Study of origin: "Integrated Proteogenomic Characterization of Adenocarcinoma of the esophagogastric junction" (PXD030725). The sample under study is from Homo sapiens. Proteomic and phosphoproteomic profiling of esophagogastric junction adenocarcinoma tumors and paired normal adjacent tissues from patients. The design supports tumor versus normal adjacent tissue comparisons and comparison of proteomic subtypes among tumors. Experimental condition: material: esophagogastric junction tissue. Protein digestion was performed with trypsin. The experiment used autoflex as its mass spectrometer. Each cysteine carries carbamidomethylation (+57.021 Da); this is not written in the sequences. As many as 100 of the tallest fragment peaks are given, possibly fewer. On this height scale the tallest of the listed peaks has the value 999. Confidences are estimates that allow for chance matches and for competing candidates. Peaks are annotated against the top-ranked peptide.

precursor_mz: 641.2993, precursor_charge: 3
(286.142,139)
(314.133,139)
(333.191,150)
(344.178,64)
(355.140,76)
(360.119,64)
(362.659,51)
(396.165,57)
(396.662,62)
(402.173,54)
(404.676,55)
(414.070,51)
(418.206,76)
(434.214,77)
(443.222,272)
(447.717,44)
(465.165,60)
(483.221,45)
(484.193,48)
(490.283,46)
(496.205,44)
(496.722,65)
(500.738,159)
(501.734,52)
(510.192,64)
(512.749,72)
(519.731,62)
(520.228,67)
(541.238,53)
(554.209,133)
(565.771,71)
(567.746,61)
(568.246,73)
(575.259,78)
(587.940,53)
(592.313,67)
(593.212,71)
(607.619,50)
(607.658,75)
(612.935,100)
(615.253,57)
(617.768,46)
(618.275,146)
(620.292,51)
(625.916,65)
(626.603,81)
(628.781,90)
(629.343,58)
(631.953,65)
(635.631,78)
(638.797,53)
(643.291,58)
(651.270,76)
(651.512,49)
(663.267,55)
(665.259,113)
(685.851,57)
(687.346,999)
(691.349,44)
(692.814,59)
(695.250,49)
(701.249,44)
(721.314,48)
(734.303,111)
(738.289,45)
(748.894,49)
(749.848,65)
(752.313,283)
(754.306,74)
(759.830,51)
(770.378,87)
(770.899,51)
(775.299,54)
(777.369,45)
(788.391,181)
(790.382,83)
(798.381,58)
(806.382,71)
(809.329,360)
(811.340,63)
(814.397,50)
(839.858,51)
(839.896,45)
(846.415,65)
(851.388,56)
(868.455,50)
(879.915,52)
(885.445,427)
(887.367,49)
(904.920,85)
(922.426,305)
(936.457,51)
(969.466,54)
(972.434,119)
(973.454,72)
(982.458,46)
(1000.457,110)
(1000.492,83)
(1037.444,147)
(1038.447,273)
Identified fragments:
687.346 → y5
885.445 → y7
809.329 → b8
922.426 → b9
752.313 → b7
443.222 → y7 2+
788.391 → y6
500.738 → y8 2+
333.191 → y2
1037.444 → b10
618.275 → b12 2+
314.133 → int DPT
554.209 → b5
734.303 → b7-H2O
1000.457 → y8
770.378 → y6-H2O
635.631 → p-NH3 3+
434.214 → y7-H2O 2+
651.270 → b6
568.246 → b11 2+ isotope
344.178 → y5 2+
396.662 → b8-NH3 2+
567.746 → b11 2+
396.165 → b8-H2O 2+
541.238 → int PEQW
982.458 → y8-H2O
Best hit: ACAHNPTGIDPTPEQWK
ID confidence: confident, 99%
Modified residues: only the fixed ones
Formula: C83H124N24O27S
Error: -1.4 ppm
Explained intensity: 49%
Cleavages seen: 9 of 16
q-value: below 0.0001
Protein match: Aspartate aminotransferase, cytoplasmic (GOT1, P17174)
Residues: 191-207
Observed mass: 1920.876 Da